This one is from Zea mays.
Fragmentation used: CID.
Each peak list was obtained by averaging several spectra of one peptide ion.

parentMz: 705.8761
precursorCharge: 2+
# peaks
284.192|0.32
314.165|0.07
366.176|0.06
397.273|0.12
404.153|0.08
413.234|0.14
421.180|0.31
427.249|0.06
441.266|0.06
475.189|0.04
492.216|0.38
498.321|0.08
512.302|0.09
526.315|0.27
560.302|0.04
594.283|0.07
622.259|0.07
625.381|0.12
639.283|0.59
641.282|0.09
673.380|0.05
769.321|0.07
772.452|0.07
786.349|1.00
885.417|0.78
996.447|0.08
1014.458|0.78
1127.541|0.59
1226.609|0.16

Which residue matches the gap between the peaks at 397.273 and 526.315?
The gap is 129.042, which matches glutamate (E), residue mass 129.043.

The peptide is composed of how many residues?
A total of 12 residues.

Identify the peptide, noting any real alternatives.
ALVLEVFFAC[+57.0215]NK, secure

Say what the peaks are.
786.349 -> y6+, 1014.458 -> y8+, 885.417 -> y7+, 639.283 -> y5+, 1127.541 -> y9+, 492.216 -> y4+, 284.192 -> b3+, 421.180 -> y3+, 526.315 -> b5+, 1226.609 -> y10+, 625.381 -> b6+, 397.273 -> b4+, 404.153 -> y3-NH3+, 498.321 -> a5+, 996.447 -> y8-H2O+, 769.321 -> y6-NH3+, 772.452 -> b7+, 622.259 -> y5-NH3+, 441.266 -> int. VLEV, 366.176 -> int. FFA, 475.189 -> y4-NH3+